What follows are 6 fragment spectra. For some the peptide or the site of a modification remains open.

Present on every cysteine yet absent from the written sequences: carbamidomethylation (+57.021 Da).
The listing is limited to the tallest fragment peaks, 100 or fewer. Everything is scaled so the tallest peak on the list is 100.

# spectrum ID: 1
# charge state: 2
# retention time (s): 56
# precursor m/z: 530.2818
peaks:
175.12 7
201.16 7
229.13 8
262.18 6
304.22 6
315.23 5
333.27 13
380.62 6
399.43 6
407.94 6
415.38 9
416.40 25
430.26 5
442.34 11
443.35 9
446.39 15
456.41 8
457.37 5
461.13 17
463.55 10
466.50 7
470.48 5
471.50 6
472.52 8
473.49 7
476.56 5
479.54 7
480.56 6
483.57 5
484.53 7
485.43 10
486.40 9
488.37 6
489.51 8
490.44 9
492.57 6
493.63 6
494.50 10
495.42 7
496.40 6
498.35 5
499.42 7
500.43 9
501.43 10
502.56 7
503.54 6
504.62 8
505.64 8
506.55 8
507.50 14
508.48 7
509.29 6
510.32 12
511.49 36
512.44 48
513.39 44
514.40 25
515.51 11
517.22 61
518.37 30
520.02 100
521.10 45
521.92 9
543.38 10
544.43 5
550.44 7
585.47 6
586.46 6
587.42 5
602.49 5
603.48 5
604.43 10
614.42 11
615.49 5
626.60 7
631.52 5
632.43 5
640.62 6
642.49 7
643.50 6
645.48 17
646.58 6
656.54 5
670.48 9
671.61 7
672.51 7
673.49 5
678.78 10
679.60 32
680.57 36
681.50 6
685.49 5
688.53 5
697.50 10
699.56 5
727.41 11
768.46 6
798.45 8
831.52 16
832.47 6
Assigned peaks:
y1 175.12
a2 201.16
b2 229.13
y2 262.18
y3-18 315.23
y3 333.27
b3 415.38
y7^2 416.40
y4 446.39
y5-18 499.42
y5 517.22
b4 543.38
b4 M+1 544.43
b5 614.42
b5 M+1 615.49
y6 645.48
y6 M+1 646.58
b6 727.41
b7 798.45
y7 831.52
y7 M+1 832.47
Suggested sequence: IDWQALASR - toss-up; IDWQAIASR - toss-up
I/L variants: identical fragment masses.

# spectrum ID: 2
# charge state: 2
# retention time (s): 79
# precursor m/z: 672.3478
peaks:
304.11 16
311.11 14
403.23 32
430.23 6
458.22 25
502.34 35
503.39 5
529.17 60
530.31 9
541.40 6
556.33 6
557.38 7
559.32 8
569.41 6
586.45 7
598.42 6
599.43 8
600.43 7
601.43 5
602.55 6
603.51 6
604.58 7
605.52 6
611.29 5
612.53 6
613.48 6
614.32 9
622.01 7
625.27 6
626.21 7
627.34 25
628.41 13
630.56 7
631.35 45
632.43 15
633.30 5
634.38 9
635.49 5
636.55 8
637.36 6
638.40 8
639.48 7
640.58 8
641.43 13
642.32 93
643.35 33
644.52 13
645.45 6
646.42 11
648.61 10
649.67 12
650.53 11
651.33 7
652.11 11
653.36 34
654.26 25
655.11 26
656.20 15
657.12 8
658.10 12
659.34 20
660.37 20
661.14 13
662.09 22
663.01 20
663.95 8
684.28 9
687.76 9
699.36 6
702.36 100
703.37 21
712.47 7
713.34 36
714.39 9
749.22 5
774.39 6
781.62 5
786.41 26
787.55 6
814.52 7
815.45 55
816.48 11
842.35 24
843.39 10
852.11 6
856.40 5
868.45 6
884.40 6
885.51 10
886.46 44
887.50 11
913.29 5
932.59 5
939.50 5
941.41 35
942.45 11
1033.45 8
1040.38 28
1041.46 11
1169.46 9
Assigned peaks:
y2 304.11
b3 311.11
y3 403.23
a4 430.23
b4 458.22
y4 502.34
y4 M+1 503.39
b5 529.17
b5 M+1 530.31
y5-17 or a6 614.32
b6-17 625.27
y5 631.35
y5 M+1 632.43
b6 642.32
b6 M+1 643.35
y6 702.36
y6 M+1 703.37
b7 713.34
b7 M+1 714.39
y7 815.45
y7 M+1 816.48
b8 842.35
b8 M+1 843.39
y8-18 868.45
y8 886.46
y8 M+1 887.50
b9 941.41
b9 M+1 942.45
y9 1033.45
b10 1040.38
b10 M+1 1041.46
b11 1169.46
Suggested sequence: [Gln->pyro-Glu]-QQAFALAEVVER - near certain

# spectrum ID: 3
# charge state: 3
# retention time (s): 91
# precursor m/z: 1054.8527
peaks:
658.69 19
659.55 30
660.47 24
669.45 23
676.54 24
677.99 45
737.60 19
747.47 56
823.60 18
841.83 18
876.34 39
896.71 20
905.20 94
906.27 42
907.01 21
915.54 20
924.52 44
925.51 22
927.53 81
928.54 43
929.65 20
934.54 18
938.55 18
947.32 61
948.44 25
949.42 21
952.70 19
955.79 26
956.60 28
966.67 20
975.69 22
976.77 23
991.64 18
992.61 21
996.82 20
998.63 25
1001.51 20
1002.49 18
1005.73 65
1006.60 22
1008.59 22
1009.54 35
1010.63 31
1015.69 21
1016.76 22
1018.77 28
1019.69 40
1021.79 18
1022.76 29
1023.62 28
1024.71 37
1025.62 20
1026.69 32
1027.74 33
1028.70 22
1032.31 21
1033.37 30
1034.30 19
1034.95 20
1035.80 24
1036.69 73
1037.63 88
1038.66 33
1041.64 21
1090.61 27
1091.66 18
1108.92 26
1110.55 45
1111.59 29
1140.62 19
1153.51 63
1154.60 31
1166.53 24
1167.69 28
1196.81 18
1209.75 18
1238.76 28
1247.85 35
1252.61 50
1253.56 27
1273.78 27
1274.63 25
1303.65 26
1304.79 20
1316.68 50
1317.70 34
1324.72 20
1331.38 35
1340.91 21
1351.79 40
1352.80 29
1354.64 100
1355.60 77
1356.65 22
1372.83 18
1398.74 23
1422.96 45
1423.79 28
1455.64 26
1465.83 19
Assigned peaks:
b7 669.45
y13^2 677.99
y8 747.47
y9 876.34
b18^2 905.20
y10 947.32
y10 M+1 948.44
y19^2 1005.73
y21^2 1090.61
y11 1110.55
y11 M+1 1111.59
b12 1153.51
b12 M+1 1154.60
y24^2 1247.85
b13 1252.61
b13 M+1 1253.56
b14 1351.79
b14 M+1 1352.80
y13 1354.64
y13 M+1 1355.60
b28^2 1422.96
y14 1455.64
Suggested sequence: AVEAINAGQEAVVVLDQTPFYAESGGQVGDK - very likely

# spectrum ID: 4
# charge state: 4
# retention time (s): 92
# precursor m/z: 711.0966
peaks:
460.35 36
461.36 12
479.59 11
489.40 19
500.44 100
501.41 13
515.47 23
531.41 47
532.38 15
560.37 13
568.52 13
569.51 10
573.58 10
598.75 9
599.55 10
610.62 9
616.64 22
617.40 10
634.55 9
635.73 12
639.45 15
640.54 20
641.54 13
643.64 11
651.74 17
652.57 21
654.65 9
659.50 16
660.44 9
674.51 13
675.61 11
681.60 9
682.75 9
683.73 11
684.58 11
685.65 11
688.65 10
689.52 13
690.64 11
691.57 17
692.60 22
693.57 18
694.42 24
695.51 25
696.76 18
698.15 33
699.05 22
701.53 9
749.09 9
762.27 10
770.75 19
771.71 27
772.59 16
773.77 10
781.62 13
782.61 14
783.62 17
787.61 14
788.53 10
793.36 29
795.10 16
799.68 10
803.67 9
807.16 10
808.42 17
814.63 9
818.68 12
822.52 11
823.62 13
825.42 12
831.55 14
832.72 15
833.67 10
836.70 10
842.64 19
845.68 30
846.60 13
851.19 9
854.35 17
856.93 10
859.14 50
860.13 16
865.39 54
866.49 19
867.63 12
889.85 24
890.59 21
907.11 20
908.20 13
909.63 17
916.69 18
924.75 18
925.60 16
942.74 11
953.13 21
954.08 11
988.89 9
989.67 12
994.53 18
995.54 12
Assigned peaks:
y4 or b5 460.35
y5 or b6 531.41
b7 659.50
y6 694.42
y7 808.42
b18-18^2 859.14
y8 865.39
y8 M+1 866.49
y17^2 907.11
y18^2 942.74
y9 994.53
y9 M+1 995.54
Suggested sequence: AAFVAAQQGNASDALFTAIEGNYADAVR - very likely

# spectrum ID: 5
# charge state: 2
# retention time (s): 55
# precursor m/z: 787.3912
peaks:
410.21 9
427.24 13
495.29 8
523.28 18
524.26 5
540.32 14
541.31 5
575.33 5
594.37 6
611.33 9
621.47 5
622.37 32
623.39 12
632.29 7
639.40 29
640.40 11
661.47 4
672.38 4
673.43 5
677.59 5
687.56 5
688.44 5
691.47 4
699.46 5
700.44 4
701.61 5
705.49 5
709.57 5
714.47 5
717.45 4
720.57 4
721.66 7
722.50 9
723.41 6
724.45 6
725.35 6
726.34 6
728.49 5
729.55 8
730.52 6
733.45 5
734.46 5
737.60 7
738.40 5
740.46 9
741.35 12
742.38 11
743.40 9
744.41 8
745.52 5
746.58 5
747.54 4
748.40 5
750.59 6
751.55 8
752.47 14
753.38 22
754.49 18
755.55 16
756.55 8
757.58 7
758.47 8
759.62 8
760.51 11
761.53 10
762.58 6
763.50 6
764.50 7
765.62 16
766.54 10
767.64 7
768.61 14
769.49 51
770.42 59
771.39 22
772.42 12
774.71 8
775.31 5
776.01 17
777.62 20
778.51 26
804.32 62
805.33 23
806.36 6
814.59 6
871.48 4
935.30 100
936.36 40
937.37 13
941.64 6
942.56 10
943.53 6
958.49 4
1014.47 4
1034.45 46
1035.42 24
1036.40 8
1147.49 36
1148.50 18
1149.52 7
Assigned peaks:
b5-17 410.21
b5 427.24
b6-17 523.28
b6-17 M+1 524.26
b6 540.32
b6 M+1 541.31
a7 611.33
b7-17 622.37
b7-17 M+1 623.39
b7 639.40
b7 M+1 640.40
b8-18 752.47
b8-17 753.38
b8 770.42
b8 M+1 771.39
p-18^2 778.51
y7 804.32
y7 M+1 805.33
y8 935.30
y8 M+1 936.36
y9 1034.45
y9 M+1 1035.42
y10 1147.49
y10 M+1 1148.50
Suggested sequence: GAANILVMPNM[Oxidation]EAAR - near certain

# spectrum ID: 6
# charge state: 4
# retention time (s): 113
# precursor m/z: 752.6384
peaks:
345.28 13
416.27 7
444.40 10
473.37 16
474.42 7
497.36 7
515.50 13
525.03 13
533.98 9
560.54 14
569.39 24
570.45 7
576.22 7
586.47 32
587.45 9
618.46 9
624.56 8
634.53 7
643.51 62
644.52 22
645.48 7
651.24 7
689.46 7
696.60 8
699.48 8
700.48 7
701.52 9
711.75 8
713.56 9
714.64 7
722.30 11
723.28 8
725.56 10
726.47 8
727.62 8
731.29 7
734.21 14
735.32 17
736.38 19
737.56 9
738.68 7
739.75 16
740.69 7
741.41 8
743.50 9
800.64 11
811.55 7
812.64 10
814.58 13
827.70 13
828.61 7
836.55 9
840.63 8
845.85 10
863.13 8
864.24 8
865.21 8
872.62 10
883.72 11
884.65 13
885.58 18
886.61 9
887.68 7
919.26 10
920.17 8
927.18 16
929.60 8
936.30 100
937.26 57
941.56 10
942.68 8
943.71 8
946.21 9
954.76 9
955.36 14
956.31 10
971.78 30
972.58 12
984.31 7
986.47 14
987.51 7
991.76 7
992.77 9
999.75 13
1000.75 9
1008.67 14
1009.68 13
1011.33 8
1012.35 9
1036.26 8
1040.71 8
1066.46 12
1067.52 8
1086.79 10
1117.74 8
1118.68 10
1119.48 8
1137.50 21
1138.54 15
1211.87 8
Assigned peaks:
y3 345.28
b5 416.27
y4 473.37
y4 M+1 474.42
y5-17 or b11^2 569.39
b6 576.22
y5 586.47
y5 M+1 587.45
y6 643.51
y6 M+1 644.52
b7 689.46
b14^2 or y14^2 735.32
b16^2 827.70
y8 885.58
y8 M+1 886.61
y18^2 936.30
y19^2 971.78
y20^2 1036.26
b10 1066.46
b10 M+1 1067.52
y21^2 1086.79
b11 1137.50
b11 M+1 1138.54
b24^2 1211.87
Suggested sequence: TTAAACLM[Oxidation]TEAPSFANLAALTELGIQVVK - near certain

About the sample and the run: Proteins were digested with trypsin. What were the spectra measured on? LTQ Orbitrap Velos. Fragment masses are of low resolution, good to about 0.5 m/z.